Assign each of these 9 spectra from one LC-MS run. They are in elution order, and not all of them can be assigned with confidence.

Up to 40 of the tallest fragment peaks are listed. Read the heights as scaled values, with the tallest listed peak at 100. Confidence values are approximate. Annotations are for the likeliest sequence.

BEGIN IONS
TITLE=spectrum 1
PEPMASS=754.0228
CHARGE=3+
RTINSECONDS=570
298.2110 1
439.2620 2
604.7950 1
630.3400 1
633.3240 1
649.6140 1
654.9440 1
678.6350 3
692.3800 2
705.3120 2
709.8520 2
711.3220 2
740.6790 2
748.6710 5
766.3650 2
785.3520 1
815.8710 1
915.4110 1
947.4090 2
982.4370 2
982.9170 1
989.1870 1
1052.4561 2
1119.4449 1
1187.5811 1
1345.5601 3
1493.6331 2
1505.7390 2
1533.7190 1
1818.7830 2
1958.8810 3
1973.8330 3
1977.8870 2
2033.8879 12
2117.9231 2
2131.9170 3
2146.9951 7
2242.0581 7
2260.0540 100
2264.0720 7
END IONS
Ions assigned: {"y(9)": 915.4110, "y(10)": 1052.4561, "y(21)": 2033.8879, "y(21)³⁺": 678.6350, "y(22)": 2146.9951, "b(3)": 298.2110, "b(13)²⁺": 604.7950, "b(16)²⁺": 766.3650, "b(19)": 1818.7830, "b(21)-H2O": 1958.8810, "precursor": 2260.0540}
Candidates:
  ILAADAHGAHGTAHGESAEASHK, carrying a sodium ion in place of a proton (+21.982 Da) at an undetermined site [0.40]
  other [0.60]
Neutral mass: 2259.047 Da

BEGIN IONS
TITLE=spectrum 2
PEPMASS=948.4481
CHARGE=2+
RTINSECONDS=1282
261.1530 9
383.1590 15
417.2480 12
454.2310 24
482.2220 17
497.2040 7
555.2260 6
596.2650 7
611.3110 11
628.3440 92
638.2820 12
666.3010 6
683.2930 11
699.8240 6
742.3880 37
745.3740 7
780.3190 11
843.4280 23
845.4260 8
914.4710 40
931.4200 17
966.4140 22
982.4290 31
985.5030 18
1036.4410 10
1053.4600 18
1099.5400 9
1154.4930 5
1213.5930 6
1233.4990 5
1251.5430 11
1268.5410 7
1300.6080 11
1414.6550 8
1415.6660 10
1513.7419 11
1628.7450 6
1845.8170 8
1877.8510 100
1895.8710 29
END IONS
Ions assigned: {"y(2)": 261.1530, "y(4)": 417.2480, "y(6)": 628.3440, "y(7)": 742.3880, "y(8)": 843.4280, "y(9)": 914.4710, "y(10)": 985.5030, "y(11)": 1099.5400, "y(12)": 1213.5930, "y(13)": 1300.6080, "y(14)": 1414.6550, "y(15)": 1513.7419, "y(16)": 1628.7450, "b(4)": 383.1590, "b(5)": 482.2220, "b(6)": 596.2650, "b(7)": 683.2930, "b(10)": 982.4290, "b(11)": 1053.4600, "b(12)": 1154.4930, "b(13)": 1268.5410, "y(6)-NH3": 611.3110, "b(8)-NH3": 780.3190, "b(11)-NH3": 1036.4410, "b(13)-NH3": 1251.5430, "a(5)": 454.2310, "precursor": 1895.8710, "y(14) M+1": 1415.6660}
Candidates:
  D(-h2o)GLDVNSNNAATNPNGVNK [0.65]
  DGLD(-h2o)VNSNNAATNPNGVNK [0.20]
  other [0.15]
Localization is not certain.
Taxon: Flavobacterium johnsoniae | Neutral mass: 1894.882 Da

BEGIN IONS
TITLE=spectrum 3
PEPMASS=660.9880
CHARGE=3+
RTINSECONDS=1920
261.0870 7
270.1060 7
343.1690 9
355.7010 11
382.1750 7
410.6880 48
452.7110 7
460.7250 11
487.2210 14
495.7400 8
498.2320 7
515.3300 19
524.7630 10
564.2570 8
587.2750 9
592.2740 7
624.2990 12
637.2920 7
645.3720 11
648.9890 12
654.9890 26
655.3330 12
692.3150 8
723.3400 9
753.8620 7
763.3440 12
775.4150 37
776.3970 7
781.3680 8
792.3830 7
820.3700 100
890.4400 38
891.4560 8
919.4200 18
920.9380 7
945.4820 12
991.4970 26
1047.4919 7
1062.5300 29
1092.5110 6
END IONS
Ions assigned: {"y(4)": 515.3300, "y(6)": 775.4150, "y(7)": 890.4400, "y(8)": 991.4970, "y(9)": 1062.5300, "b(6)": 564.2570, "b(8)": 763.3440, "b(8)²⁺": 382.1750, "b(9)": 820.3700, "b(9)²⁺": 410.6880, "b(10)": 919.4200, "b(11)²⁺": 495.7400, "b(11)-NH3²⁺": 487.2210, "b(16)-H2O²⁺": 781.3680, "precursor-H2O³⁺": 654.9890, "internal PSGGAQ": 498.2320}
Candidates:
  HQPSGGAQGVATDMEINLR [0.90]
Calculated mass: 1979.9483 Da | Precursor error: -3.1 ppm | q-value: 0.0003 | Taxon: Flavobacterium johnsoniae | Neutral mass: 1979.942 Da | Stretches of unproven order: H1-G6, A7-Q8, M14-E15, I16-R19

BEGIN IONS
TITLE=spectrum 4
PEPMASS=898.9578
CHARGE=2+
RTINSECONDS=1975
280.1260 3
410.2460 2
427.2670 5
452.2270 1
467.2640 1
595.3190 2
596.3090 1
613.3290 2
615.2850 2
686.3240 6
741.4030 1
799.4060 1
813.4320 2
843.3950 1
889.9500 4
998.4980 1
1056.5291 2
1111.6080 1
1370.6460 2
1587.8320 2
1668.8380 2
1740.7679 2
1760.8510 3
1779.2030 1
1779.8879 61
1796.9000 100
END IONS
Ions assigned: {"y(3)": 452.2270, "y(4)": 615.2850, "y(5)": 686.3240, "y(6)": 799.4060, "y(8)": 1056.5291, "y(11)": 1370.6460, "y(13)": 1668.8380, "b(3)": 427.2670, "b(5)": 613.3290, "b(6)": 741.4030, "b(8)": 998.4980, "b(9)": 1111.6080, "b(3)-NH3": 410.2460, "b(4)-NH3": 467.2640, "b(5)-H2O": 595.3190, "b(5)-NH3": 596.3090, "precursor-H2O²⁺": 889.9500, "precursor": 1796.9000}
Candidates:
  QK(cam)IGEQAWIAYYNR [0.65]
  (cam)-QKIGEQAWIAYYNR [0.05]
  other [0.30]
Localization is not certain.
Neutral mass: 1795.901 Da

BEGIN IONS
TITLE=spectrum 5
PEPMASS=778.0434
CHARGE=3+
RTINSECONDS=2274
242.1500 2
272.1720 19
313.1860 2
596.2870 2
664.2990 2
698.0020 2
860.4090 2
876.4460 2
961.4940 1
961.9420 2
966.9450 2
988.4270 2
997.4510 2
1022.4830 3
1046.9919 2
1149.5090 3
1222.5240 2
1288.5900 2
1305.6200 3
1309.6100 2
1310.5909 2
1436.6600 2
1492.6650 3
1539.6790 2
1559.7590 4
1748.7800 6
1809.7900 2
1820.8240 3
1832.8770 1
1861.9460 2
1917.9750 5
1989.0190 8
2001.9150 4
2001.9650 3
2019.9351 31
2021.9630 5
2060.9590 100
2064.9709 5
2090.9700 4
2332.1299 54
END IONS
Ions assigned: {"y(2)": 272.1720, "y(15)": 1492.6650, "y(18)": 1809.7900, "y(19)²⁺": 961.9420, "y(20)": 2019.9351, "y(21)": 2090.9700, "b(3)": 242.1500, "b(4)": 313.1860, "b(22)": 2060.9590, "y(20)-H2O": 2001.9150}
Candidates:
  AGIAPLTTDGVNASAGGVQINDPR, carrying a calcium ion in place of two protons (+37.947 Da) at an undetermined site [0.40]
  other [0.60]
Neutral mass: 2331.108 Da

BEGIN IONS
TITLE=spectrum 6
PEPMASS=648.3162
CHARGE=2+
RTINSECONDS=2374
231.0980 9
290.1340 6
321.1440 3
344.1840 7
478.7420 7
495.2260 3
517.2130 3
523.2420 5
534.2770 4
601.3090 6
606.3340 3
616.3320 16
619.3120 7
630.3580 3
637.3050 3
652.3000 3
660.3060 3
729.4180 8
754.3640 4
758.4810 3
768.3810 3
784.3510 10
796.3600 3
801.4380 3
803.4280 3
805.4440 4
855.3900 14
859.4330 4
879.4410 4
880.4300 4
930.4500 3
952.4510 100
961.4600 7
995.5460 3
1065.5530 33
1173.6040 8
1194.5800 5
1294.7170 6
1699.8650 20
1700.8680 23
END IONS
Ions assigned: {"y(5)": 523.2420, "y(7)": 784.3510, "y(8)": 855.3900, "y(9)": 952.4510, "y(10)": 1065.5530, "y(11)": 1194.5800, "b(2)": 231.0980, "b(3)": 344.1840}
Candidates:
  TELPANFFGN(deam)GK [0.90]
Calculated mass: 1294.6194 Da | Precursor error: -1.2 ppm | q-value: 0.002 | Taxon: Flavobacterium johnsoniae | Neutral mass: 1294.618 Da | Stretches of unproven order: N6-F7, F8-K12

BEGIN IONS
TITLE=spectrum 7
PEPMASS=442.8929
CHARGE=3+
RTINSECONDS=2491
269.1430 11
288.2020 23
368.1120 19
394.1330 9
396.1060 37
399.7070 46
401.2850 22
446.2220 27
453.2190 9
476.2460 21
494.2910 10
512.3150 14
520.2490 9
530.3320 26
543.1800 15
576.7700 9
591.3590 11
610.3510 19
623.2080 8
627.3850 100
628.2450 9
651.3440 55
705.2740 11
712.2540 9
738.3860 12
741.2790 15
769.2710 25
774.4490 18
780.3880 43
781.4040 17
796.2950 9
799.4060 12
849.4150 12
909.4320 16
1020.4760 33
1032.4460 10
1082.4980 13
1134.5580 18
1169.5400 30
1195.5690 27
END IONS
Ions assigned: {"y(2)": 288.2020, "y(3)": 401.2850, "y(5)": 651.3440, "y(6)²⁺": 399.7070, "y(6)-H2O": 780.3880, "y(7)-H2O": 909.4320, "y(10)-H2O": 1195.5690, "b(10)-H2O": 1134.5580}
Candidates:
  LGTQEFPEILR + an aluminium ion in place of three protons (+23.958 Da) (site open) [0.40]
  other [0.60]
Neutral mass: 1325.657 Da

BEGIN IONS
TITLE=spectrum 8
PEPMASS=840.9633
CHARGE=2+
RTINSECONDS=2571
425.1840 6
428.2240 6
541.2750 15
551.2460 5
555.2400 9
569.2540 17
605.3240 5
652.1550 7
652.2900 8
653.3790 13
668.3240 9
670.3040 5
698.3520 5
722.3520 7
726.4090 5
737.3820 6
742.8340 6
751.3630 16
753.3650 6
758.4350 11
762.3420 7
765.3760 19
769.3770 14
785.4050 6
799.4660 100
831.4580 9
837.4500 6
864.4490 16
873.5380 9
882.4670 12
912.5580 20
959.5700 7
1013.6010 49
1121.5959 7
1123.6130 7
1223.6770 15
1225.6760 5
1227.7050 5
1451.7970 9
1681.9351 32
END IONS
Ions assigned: {"y(8)": 799.4660, "y(9)": 912.5580, "y(10)": 1013.6010, "b(6)": 569.2540, "b(7)": 668.3240, "b(8)": 769.3770, "b(9)": 882.4670, "b(6)-H2O": 551.2460, "b(8)-H2O": 751.3630, "b(9)-H2O": 864.4490}
Candidates:
  VLD(-h2o)DSGVTIPGANVTLK [0.15]
  VLDDS(-h2o)GVTIPGANVTLK [0.15]
  VLDD(-h2o)SGVTIPGANVTLK [0.10]
  other [0.60]
Localization is not certain.
Neutral mass: 1679.912 Da

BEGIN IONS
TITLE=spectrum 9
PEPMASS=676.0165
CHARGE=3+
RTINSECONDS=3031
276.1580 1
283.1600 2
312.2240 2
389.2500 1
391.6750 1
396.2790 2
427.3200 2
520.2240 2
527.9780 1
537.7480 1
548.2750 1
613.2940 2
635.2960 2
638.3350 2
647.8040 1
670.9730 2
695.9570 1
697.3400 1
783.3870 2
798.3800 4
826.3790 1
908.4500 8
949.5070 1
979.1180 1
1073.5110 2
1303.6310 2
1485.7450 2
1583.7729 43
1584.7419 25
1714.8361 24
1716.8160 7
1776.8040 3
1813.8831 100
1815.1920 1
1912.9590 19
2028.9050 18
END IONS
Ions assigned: {"y(2)": 276.1580, "y(5)": 635.2960, "y(6)": 798.3800, "y(8)": 1073.5110, "y(12)": 1583.7729, "y(13)": 1714.8361, "y(14)": 1813.8831, "y(15)": 1912.9590, "b(3)": 312.2240, "y(12)-H2O²⁺": 783.3870}
Candidates:
  IVVMPK(cam)IDQFYDMIEK [0.55]
  other [0.45]
Neutral mass: 2025.028 Da

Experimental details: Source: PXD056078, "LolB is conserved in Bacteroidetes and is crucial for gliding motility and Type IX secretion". Sample from Flavobacterium johnsoniae. Enzymatic digestion was performed using trypsin. Spectrometer: timsTOF Pro.